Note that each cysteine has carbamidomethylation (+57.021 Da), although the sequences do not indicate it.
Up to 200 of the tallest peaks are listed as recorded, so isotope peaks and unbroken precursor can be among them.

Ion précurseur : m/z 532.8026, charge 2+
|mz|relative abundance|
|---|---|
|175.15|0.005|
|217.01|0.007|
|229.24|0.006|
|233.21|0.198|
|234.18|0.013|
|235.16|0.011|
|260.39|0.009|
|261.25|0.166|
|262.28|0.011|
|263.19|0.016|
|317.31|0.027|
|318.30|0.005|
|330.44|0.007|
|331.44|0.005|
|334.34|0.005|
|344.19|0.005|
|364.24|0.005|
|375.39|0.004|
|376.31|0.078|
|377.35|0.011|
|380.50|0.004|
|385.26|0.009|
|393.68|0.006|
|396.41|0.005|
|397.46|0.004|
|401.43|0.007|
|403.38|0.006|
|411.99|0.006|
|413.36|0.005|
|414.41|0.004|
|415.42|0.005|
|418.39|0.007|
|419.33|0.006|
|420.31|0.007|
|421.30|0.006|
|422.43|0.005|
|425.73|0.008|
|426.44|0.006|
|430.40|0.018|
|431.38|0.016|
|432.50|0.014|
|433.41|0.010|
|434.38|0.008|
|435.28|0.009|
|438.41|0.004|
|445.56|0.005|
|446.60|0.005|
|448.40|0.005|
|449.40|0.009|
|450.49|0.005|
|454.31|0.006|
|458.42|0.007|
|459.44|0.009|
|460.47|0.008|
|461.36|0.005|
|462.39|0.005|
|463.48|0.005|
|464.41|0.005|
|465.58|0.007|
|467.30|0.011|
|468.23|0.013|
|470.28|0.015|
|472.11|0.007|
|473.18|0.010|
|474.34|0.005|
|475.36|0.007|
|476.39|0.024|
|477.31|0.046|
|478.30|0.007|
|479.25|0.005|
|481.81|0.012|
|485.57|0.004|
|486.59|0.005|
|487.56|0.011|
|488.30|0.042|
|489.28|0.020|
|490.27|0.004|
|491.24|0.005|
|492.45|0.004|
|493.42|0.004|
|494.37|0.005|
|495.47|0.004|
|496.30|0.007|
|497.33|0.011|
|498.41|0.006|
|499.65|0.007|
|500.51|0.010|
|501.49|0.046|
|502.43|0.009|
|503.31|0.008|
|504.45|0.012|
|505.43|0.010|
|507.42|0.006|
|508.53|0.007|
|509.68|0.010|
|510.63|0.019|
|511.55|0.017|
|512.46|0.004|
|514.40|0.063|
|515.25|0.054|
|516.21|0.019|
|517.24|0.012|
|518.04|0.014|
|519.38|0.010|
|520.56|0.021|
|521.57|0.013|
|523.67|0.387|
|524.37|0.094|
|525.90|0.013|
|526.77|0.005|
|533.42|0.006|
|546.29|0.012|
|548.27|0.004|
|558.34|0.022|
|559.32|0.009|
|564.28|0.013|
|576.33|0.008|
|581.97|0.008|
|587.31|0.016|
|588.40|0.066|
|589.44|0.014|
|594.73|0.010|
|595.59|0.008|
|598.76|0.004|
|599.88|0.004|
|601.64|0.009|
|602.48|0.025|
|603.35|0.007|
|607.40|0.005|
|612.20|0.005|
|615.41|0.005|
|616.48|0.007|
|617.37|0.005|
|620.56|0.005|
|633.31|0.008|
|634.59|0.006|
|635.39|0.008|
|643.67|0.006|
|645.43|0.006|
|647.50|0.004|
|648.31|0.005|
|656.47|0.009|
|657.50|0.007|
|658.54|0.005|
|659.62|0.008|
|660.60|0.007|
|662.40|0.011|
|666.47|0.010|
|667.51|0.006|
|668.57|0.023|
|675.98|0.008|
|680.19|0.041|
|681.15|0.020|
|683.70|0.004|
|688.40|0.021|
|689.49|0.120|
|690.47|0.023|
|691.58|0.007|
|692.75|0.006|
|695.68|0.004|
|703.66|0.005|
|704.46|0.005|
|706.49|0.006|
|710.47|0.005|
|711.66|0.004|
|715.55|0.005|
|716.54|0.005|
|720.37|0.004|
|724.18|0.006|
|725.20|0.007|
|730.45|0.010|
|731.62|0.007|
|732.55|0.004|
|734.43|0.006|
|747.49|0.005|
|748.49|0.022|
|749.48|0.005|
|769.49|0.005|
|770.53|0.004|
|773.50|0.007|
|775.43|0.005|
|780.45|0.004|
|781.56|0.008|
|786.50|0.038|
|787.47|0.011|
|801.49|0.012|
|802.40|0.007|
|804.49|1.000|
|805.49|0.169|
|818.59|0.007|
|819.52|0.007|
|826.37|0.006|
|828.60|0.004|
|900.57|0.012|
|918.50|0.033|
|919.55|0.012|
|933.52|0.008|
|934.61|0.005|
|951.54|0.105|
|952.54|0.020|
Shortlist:
* IFDTSALGIK: 0.99
Modified residues: none | Monoisotopic mass: 1063.5914 Da | Mass error: -0.7 ppm | Explained intensity: 61% | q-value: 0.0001 | Neutral mass: 1063.591 Da | Order not fixed by the main ion series: A6-L7
Ions assigned: 233.21 = a2, 261.25 = b2, 317.31 = y3, 376.31 = b3, 377.35 = b3 13C, 476.39 = y9 2+, 477.31 = b4, 478.30 = b4 13C, 501.49 = y5, 502.43 = y5 13C, 523.67 = prec-H2O 2+, 588.40 = y6, 589.44 = y6 13C, 689.49 = y7, 690.47 = y7 13C, 748.49 = b7, 749.48 = b7 13C, 786.50 = y8-H2O, 787.47 = y8-H2O 13C, 804.49 = y8, 805.49 = b8, 918.50 = b9, 919.55 = b9 13C, 951.54 = y9, 952.54 = y9 13C

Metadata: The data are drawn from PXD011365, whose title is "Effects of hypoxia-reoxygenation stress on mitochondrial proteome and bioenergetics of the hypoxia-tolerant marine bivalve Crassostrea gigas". Taxon: Magallana gigas. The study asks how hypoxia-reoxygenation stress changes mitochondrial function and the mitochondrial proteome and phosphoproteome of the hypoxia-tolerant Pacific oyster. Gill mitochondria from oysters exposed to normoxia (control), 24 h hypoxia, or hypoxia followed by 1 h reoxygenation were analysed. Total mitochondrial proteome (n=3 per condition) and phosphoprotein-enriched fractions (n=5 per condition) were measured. The sample: material: gill mitochondria; extract: phosphoprotein-enriched mitochondrial proteins. Digested with trypsin. Expect fragment mass errors of up to 0.5 m/z.